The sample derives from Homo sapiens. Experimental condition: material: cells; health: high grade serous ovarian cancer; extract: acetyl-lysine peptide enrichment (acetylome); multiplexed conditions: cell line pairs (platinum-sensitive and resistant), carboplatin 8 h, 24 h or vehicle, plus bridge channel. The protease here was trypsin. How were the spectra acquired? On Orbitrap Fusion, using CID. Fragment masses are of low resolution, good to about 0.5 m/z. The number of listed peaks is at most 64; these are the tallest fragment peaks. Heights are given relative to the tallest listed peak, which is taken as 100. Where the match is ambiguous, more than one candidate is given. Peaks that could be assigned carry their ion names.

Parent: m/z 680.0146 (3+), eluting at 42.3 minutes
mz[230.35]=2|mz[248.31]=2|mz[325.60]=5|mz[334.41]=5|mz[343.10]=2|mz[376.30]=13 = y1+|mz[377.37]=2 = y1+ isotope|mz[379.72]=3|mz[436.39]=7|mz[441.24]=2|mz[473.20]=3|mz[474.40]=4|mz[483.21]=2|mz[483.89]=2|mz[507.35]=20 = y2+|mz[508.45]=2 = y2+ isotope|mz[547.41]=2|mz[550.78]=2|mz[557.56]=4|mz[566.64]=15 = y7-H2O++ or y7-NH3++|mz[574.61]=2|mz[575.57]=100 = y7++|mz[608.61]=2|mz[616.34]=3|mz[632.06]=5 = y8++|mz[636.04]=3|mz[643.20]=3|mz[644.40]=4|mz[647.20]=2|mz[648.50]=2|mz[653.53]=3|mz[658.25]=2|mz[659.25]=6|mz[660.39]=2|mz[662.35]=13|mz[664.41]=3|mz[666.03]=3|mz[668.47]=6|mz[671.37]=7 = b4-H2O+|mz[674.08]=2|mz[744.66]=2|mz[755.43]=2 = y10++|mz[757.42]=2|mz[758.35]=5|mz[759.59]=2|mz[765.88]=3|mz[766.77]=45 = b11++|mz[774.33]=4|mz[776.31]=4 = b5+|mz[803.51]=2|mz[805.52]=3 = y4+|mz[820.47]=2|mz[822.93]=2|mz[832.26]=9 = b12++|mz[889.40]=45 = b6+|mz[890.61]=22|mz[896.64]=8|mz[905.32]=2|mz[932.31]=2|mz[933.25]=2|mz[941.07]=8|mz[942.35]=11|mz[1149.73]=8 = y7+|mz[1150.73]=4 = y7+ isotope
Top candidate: [TMT6plex]-NANC[Carbamidomethyl]SLPSC[Carbamidomethyl]QK[Acetyl]MK[TMT6plex] (0.99)
Monoisotopic mass: 2037.0211 Da | Error: +0.4 ppm | Explained intensity: 60% | Bond coverage: 6 of 12 | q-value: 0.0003 | Neutral mass: 2037.022 Da